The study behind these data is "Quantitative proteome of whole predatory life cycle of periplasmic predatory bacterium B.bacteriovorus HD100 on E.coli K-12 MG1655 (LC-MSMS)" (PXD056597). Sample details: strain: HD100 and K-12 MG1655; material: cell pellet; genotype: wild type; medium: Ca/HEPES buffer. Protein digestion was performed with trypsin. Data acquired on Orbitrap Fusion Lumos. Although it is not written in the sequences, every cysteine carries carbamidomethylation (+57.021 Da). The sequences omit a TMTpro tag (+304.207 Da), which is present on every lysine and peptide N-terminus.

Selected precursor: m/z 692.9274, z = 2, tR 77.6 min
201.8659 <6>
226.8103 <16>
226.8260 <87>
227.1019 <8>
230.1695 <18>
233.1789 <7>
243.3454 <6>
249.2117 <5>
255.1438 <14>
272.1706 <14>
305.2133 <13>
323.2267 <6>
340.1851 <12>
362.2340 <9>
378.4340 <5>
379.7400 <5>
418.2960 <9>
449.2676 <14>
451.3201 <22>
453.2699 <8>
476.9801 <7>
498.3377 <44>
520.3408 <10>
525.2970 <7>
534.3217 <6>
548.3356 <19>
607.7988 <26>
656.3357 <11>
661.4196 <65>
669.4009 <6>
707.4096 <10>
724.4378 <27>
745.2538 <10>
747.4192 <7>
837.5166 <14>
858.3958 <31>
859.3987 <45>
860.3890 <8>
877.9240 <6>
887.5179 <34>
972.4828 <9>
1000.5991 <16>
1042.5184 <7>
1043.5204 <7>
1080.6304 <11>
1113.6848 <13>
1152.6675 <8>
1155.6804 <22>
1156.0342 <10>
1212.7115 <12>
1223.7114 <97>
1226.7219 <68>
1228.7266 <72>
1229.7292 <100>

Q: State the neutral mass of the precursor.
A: 1383.840 Da, which is the difference m/z − 1.00728 multiplied by 2.

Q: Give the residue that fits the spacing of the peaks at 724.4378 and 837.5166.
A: The residue matching the gap of 113.0788 is leucine or isoleucine (L/I), residue mass 113.0841.

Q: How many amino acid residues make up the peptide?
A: Number of residues: 10.

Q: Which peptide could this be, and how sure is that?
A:
#1 GSVLPEILPR: secure

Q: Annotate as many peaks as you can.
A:
255.1438,y2-17
272.1706,y2
305.2133,whole tag
340.1851,LPE internal
362.2340,b1
449.2676,b2
453.2699,LPEI internal
498.3377,y4
520.3408,a3
548.3356,b3
661.4196,b4
707.4096,y6-17
724.4378,y6
837.5166,y7
887.5179,b6
1000.5991,b7
1113.6848,b8

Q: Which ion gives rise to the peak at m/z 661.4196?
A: m/z 661.4196 is identified as b4, representing the first 4 residues (GSVL), charge 1+.

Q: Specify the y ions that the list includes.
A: y2, y4, y6 and y7.